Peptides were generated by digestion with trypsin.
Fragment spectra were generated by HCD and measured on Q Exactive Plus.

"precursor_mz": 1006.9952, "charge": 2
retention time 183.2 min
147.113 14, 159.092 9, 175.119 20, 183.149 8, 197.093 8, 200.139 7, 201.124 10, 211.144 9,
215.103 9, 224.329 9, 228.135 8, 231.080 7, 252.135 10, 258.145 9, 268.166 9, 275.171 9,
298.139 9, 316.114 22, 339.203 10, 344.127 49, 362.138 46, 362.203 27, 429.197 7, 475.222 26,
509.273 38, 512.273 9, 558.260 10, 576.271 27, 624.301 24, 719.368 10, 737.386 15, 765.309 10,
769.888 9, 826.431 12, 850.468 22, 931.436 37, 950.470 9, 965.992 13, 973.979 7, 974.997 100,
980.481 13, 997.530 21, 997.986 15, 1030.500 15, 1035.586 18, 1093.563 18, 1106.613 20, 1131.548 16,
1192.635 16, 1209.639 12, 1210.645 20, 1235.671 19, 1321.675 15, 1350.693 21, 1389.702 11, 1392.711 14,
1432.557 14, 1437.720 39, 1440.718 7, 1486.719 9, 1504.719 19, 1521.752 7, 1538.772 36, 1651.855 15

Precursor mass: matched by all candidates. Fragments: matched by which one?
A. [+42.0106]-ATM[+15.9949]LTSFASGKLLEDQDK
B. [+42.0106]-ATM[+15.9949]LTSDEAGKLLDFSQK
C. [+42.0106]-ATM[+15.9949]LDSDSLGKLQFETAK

The peptide is [+42.0106]-ATM[+15.9949]LTSDEAGKLLDFSQK (B).

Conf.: 99%
Ions assigned:
y1+ 147.113
b2-H2O+ 197.093
b2+ 215.103
y2-NH3+ 258.145
y2+ 275.171
b3-CH4SO+ 298.139
DEA internal 316.114
b3-H2O+ 344.127
b3+ 362.138
y3+ 362.203
b4+ 475.222
y4+ 509.273
b5-CH4SO+ 512.273
b5-H2O+ 558.260
b5+ 576.271
y5+ 624.301
y13++ 719.368
y6+ 737.386
y14++ 769.888
y15++ 826.431
y7+ 850.468
y17++ 950.470
precursor-CH4SO++ 974.997
precursor-H2O++ 997.986
y9+ 1035.586
y10+ 1106.613
y11+ 1235.671
y12+ 1350.693
b13+ 1389.702
y13+ 1437.720
b14-CH4SO+ 1440.718
b14-H2O+ 1486.719
b14+ 1504.719
y14-NH3+ 1521.752
y14+ 1538.772
y15+ 1651.855